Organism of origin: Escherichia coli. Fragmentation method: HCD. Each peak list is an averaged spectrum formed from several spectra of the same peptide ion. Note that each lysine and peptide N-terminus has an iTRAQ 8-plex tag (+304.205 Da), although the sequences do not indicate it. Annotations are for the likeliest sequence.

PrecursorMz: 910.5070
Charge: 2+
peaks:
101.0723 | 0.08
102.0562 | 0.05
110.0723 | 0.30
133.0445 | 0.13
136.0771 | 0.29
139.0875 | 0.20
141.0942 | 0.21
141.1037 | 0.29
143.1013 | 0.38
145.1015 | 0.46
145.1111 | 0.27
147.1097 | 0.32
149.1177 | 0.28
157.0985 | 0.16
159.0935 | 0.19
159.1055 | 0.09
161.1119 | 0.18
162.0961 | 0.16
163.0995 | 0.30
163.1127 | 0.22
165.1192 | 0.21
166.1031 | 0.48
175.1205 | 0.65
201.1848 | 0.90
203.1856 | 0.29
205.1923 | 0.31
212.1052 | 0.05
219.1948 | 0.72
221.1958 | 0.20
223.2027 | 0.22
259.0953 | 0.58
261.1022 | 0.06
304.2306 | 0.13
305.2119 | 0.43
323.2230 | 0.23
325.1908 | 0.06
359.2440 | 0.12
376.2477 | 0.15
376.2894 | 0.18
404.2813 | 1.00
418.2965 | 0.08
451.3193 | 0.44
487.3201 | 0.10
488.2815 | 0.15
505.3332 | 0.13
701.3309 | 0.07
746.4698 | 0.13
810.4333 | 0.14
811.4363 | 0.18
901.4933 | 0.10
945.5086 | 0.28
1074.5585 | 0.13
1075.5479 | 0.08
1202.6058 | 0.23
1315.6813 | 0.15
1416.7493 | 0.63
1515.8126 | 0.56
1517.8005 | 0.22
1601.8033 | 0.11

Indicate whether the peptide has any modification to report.
No modifications to list.

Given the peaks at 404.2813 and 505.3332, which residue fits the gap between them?
Between the peaks lies a gap of 101.0519, matching threonine (T), for which the residue mass is 101.0477.

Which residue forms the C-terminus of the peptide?
Arginine, symbol R.

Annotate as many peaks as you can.
y1 at 175.12, y3 at 359.24, y4 at 488.28, y9 at 945.51, y10 at 1074.56, y11 at 1202.61, y12 at 1315.68, y13 at 1416.75, b1 at 404.28, b2 at 505.33, b4 at 746.47, b2-H2O at 487.32, b12-NH3 at 1515.81, a1 at 376.29, precursor-H2O^2+ at 901.49, imm. Q at 101.07, imm. E at 102.06, whole tag at 305.21, y10 M+1 at 1075.55

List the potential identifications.
VTLQEGATVEEAIR (prob. 0.99)

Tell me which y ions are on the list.
y1, y3, y4, y9, y10, y11, y12 and y13.

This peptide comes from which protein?
UPF0125 protein RatB (ratB, P52119), residues 22 to 35.

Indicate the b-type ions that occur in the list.
b1, b2 and b4.

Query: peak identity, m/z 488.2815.
That peak, m/z 488.2815, is y4: the last 4 residues (EAIR), charge 1+.